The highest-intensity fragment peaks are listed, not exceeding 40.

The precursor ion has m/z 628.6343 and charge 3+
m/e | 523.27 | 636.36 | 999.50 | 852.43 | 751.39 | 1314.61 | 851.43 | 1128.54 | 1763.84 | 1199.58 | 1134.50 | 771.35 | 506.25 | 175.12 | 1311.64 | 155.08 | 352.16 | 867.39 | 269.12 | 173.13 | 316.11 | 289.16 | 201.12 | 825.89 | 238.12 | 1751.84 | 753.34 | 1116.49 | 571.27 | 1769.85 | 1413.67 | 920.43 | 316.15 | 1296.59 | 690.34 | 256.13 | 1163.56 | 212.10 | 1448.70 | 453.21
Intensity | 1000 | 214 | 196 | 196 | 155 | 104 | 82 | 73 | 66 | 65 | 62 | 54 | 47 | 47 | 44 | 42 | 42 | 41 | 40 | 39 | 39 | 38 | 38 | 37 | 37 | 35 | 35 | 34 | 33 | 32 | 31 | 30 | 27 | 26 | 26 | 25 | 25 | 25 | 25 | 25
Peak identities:
175.12,y(1) +R
289.16,y(2) +N
523.27,y(4) +PH
636.36,y(5) +I
751.39,y(6) +D
852.43,y(7) +T
999.50,y(8) +F
1128.54,y(9) +E
1199.58,y(10) +A
1314.61,y(11) +D
1413.67,y(12) +V
1769.85,y(16)
212.10,b(3) +GGP
269.12,b(4) +G
506.25,y(4)-NH3
1296.59,y(11)-H2O
1751.84,y(16)-H2O
352.16,b(5)-H2O
453.21,b(6)-H2O
867.39,b(10)-H2O
155.08,internal-GP
173.13,internal-TV-CO
201.12,internal-TV
238.12,internal-PGT-H2O
256.13,internal-PGT
316.11,internal-DAE
316.15,internal-TVD
571.27,internal-PGTTVD
Suggested sequence: GGPGTTVDAEFTDIPHNR (very high)
Calculated monoisotopic mass: 1882.8810 Da
Precursor mass error: +0.1 ppm
Share of listed intensity explained: 84%
Bond coverage: 14 of 17
Source protein: dolichyl-phosphooligosaccharide-protein glycotransferase (NVIE_025270, A0A060HUN4)
Organism: Nitrososphaera viennensis
Observed mass: 1882.881 Da

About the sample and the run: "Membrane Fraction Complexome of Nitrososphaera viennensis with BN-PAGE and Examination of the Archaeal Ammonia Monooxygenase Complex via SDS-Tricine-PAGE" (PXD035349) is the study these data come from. Sample species: Nitrososphaera viennensis EN76. Recorded for this sample: strain: EN76; material: membrane fraction; medium: freshwater medium with ammonium chloride and pyruvate; setting: continuous bioreactor culture; extract: n-dodecyl-beta-D-maltoside solubilised membrane proteins, gel bands. The digesting enzyme was trypsin. The data come from Q Exactive HF. Charge deconvolution was applied to those fragments whose charge was readable.